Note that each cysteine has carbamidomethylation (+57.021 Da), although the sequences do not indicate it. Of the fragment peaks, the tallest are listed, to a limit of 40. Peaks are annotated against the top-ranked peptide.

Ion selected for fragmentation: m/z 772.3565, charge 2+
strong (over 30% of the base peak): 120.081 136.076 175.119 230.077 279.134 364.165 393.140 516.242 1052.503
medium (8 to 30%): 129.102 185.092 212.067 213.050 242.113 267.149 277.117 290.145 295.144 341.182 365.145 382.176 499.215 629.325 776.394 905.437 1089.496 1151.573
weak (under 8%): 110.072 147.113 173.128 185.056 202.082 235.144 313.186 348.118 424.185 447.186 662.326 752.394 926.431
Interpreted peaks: imm F 120.081 | imm Y 136.076 | y1 175.119 | a2 202.082 | b2-H2O 212.067 | b2-NH3 213.050 | b2 230.077 | internal FE 277.117 | y2 290.145 | a3 365.145 | b3 393.140 | internal FEF 424.185 | y4-NH3 499.215 | y4 516.242 | y5 629.325 | y6 776.394 | y7 905.437 | y8 1052.503 | y9 1151.573
Possible identities:
* DNYVFEFIPEN[Deamidated]R | 99%
Modified residues: deamidation on N11 | Formula: C71H98N16O23 | Calculated mass: 1542.6991 Da | Error: -0.4 ppm | Cleavages seen: 9 of 11 | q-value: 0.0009 | From protein: Motile sperm domain-containing protein 2-like (LOC118281058, A0A2H1WZP6) | Organism: Spodoptera frugiperda | Stretches of unproven order: D1-N2, P9-E10

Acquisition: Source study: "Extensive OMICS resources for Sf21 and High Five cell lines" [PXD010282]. Species listed for the study: Spodoptera frugiperda and Trichoplusia ni. Recorded for this sample: strain: Sf21; material: cells; extract: tryptic peptides, high pH reversed-phase prefractionated; method: MaxQuant Andromeda peak list, HCD FTMS. Protein digestion was performed with trypsin. Peaks come from MaxQuant's processed lists, in which most multiply charged fragments are given as 1+.